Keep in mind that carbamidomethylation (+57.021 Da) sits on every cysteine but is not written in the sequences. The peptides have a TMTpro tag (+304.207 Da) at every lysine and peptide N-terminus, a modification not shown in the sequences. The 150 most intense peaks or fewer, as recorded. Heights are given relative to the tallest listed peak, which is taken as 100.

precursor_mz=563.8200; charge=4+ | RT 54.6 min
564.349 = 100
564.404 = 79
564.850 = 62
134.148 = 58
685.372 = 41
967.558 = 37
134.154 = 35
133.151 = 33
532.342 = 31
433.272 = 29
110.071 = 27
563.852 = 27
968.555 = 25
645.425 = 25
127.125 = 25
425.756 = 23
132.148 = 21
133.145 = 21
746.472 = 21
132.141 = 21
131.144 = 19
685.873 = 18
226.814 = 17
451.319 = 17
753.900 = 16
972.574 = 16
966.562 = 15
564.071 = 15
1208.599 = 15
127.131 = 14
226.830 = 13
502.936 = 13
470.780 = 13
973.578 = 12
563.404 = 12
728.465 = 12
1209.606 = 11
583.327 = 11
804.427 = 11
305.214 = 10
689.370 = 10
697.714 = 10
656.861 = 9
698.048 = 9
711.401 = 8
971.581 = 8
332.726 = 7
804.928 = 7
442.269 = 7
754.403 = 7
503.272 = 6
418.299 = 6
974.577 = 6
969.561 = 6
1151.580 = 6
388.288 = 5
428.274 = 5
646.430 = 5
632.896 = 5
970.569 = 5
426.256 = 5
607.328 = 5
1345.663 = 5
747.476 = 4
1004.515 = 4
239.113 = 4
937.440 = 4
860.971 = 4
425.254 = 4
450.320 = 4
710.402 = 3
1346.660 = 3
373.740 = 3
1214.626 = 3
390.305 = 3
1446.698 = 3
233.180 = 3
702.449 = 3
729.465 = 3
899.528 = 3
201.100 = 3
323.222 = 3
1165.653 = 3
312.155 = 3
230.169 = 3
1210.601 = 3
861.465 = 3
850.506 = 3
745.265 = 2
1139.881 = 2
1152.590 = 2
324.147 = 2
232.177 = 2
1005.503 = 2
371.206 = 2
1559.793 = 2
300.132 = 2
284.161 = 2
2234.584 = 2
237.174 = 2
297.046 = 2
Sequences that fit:
1. QVLTHGFTVDGQ(deam)GRK, very likely
Chemical formula: C87[13C]14H164N24[15N]4O29
Theoretical neutral mass: 2251.2570 Da
Backbone bonds with an ion: 10 of 14
Neutral mass: 2251.251 Da
Matched peaks:
- reporter ion, 134.148
- y10 2+, 685.372
- reporter ion, 134.154
- reporter ion, 133.151
- b2, 532.342
- b1, 433.272
- H immonium, 110.071
- b3, 645.425
- reporter ion, 127.125
- y5 2+, 425.756
- reporter ion, 132.148
- reporter ion, 133.145
- b4, 746.472
- reporter ion, 132.141
- reporter ion, 131.144
- y10 2+ iso1, 685.873
- y1, 451.319
- y11 2+, 753.900
- reporter ion, 127.131
- y11 3+, 502.936
- b6 2+, 470.780
- b4-H2O, 728.465
- y8 2+, 583.327
- y12 2+, 804.427
- intact tag, 305.214
- y9 2+, 656.861
- y3 2+, 332.726
- y12 2+ iso1, 804.928
- b5 2+, 442.269
- y11 2+ iso1, 754.403
- y11 3+ iso1, 503.272
- y3-H2O, 646.430
- y5 2+ iso1, 426.256
- b4 iso1, 747.476
- int(TH), 239.113
- y13 2+, 860.971
- b4-H2O iso1, 729.465
- y8, 1165.653
- y13 2+ iso1, 861.465
- y5, 850.506

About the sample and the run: Proteins were cut into peptides with trypsin. Mass spectrometer: Orbitrap Fusion Lumos.